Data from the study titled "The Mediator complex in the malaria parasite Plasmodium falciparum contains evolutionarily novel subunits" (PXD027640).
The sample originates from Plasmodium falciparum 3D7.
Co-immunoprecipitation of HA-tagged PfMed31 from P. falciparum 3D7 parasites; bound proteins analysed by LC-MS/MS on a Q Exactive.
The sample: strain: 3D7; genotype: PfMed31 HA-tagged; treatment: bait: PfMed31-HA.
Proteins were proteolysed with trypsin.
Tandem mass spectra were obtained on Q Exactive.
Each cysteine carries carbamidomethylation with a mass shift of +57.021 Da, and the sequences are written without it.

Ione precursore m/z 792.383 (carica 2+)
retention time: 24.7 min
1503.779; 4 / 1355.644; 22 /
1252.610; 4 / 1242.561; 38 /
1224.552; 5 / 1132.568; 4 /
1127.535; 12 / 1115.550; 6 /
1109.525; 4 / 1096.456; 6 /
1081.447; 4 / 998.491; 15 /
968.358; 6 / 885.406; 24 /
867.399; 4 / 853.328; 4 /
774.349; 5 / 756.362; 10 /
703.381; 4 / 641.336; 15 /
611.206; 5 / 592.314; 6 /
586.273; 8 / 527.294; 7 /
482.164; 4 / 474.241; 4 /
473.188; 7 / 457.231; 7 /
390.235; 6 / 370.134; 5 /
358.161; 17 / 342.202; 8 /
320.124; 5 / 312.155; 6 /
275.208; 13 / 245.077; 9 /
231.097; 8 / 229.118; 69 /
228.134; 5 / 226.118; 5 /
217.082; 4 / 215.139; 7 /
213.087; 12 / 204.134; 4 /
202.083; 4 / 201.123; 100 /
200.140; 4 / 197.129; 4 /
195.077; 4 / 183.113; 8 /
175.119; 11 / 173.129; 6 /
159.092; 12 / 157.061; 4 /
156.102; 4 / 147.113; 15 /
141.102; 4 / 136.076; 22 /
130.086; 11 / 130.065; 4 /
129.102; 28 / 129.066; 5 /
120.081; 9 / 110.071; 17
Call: DIIDEIEDNHDKK
Conf.: 0.99
Other candidates: none
Theoretical neutral mass: 1582.7475 Da | Intensity explained: 67% | Taxon: Plasmodium falciparum | Observed mass: 1582.751 Da
Fragment annotation: Imm-H at 110.071, y1-H2O at 129.102, y1-NH3 at 130.086, y1 at 147.113, a2 at 201.123, internal-DE-CO at 217.082, b2 at 229.118, internal-DE at 245.077, y2 at 275.208, b3 at 342.202, internal-IDE at 358.161, y3 at 390.235, b4 at 457.231, internal-DNHD at 482.164, y4 at 527.294, b5 at 586.273, y5 at 641.336, y6 at 756.362, y7-H2O at 867.399, y7 at 885.406, y8 at 998.491, y9-H2O at 1109.525, y9 at 1127.535, y10-H2O at 1224.552, y10 at 1242.561, y11 at 1355.644